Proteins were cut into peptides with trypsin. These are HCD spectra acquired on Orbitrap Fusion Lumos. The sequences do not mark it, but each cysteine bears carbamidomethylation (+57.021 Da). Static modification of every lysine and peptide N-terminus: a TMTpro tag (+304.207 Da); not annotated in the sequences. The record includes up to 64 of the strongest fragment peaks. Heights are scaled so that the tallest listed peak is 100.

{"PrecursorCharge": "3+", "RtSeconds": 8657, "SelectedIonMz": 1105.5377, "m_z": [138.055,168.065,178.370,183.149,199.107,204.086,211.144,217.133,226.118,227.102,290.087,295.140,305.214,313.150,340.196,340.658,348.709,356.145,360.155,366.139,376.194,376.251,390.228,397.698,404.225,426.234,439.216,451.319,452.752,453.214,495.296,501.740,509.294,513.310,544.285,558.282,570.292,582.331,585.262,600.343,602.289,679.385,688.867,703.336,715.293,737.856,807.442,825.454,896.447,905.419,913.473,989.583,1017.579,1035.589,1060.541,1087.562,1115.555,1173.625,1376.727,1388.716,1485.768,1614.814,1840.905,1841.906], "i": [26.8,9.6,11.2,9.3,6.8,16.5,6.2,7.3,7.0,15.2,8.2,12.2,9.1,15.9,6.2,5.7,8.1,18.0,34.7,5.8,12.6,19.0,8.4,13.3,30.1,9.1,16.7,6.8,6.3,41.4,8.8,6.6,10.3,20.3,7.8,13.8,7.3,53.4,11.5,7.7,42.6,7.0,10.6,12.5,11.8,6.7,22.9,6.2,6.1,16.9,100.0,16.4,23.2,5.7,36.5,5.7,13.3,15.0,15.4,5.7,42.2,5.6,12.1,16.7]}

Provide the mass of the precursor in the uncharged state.
The calculation (m/z − 1.00728) × 3 returns 3313.591 Da.

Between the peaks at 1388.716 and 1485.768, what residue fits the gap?
gap=97.052; residue=proline (P); residue mass=97.053

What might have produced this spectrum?
AHS(+79.97)PQPLPFDPEEPSQLFPLTPENSR [0.99]

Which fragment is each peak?
913.473 (y8), 582.331 (b3-H3PO4), 602.289 (y5), 1485.768 (y13), 453.214 (b5(2+)), 1060.541 (y9), 360.155 (internal-PFD), 404.225 (b5-H3PO4(2+)), 1017.579 (b7-H3PO4), 807.442 (b5-H3PO4), 513.310 (b2), 376.251 (b1), 356.145 (internal-PEE), 905.419 (b5), 1841.906 (y16 13C), 313.150 (internal-PSQ), 1376.727 (b10-H3PO4), 227.102 (internal-PE), 1173.625 (y10), 558.282 (b7(2+)), 1115.555 (b7), 376.194 (y3), 703.336 (y6), 295.140 (internal-PSQ-H2O), 1840.905 (y16), 715.293 (internal-PFDPEE), 585.262 (y5-NH3), 688.867 (b10-H3PO4(2+)), 509.294 (b7-H3PO4(2+)), 183.149 (internal-PL-CO), 426.234 (internal-PSQL), 305.214 (whole tag), 495.296 (b2-H2O), 570.292 (internal-PLPFD), 679.385 (b4-H3PO4), 226.118 (internal-PQ), 199.107 (internal-TP), 737.856 (b10(2+)), 501.740 (b6(2+)), 452.752 (b6-H3PO4(2+)), 340.196 (b4-H3PO4(2+)), 211.144 (internal-PL), 896.447 (y8-NH3), 1388.716 (y12), 1087.562 (a7), 340.658 (b3(2+)), 1614.814 (y14)

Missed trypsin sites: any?
It has none.